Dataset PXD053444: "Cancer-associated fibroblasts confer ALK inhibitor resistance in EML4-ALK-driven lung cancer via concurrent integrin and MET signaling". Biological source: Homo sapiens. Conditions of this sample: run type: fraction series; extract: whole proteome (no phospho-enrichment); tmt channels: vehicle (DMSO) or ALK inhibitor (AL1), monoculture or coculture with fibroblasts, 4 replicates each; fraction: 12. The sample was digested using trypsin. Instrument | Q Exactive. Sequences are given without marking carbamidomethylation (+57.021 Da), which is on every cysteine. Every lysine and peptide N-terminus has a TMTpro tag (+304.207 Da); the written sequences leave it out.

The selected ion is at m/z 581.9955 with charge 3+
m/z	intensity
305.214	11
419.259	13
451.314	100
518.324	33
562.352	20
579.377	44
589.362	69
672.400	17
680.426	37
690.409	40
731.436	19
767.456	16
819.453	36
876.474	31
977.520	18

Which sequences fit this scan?
NVATEGTSTQK, 99%

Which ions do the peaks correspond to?
  305.214 intact tag
  419.259 b1
  451.314 y1
  518.324 b2
  562.352 y2-NH3
  579.377 y2
  589.362 b3
  672.400 b4-H2O
  680.426 y3
  690.409 b4
  767.456 y4
  819.453 b5
  876.474 b6
  977.520 b7

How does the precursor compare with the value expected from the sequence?
Computed m/z 581.9959, giving -0.7 ppm error.

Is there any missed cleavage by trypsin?
None.

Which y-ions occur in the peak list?
y1, y2, y3 and y4.